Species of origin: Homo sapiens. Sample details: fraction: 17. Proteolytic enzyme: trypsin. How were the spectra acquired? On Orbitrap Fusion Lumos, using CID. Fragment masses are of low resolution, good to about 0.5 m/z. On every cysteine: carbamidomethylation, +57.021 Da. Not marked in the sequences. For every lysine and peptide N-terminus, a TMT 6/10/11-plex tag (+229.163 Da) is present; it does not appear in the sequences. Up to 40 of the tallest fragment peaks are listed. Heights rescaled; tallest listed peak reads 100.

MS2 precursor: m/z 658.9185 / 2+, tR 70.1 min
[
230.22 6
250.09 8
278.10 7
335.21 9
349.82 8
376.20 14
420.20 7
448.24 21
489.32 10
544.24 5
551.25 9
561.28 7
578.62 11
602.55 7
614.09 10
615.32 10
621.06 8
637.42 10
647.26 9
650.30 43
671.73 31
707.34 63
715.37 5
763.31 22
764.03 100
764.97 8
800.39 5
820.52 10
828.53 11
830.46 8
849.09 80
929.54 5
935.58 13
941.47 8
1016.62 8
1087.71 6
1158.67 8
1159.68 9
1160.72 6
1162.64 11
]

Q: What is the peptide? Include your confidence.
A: ASVNNLLK
Estimated confidence: 99%

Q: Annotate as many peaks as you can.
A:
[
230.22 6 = none
250.09 8 = none
278.10 7 = none
335.21 9 = none
349.82 8 = none
376.20 14 = y1
420.20 7 = none
448.24 21 = none
489.32 10 = y2
544.24 5 = none
551.25 9 = none
561.28 7 = none
578.62 11 = none
602.55 7 = y3
614.09 10 = none
615.32 10 = none
621.06 8 = none
637.42 10 = none
647.26 9 = none
650.30 43 = parent-H2O++
671.73 31 = none
707.34 63 = none
715.37 5 = b5
763.31 22 = none
764.03 100 = none
764.97 8 = none
800.39 5 = a6
820.52 10 = none
828.53 11 = b6
830.46 8 = y5
849.09 80 = none
929.54 5 = y6
935.58 13 = none
941.47 8 = b7
1016.62 8 = y7
1087.71 6 = none
1158.67 8 = none
1159.68 9 = none
1160.72 6 = none
1162.64 11 = none
]

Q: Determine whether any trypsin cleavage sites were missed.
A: There are none.

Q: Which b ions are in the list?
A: b5, b6 and b7.

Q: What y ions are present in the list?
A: y1, y2, y3, y5, y6 and y7.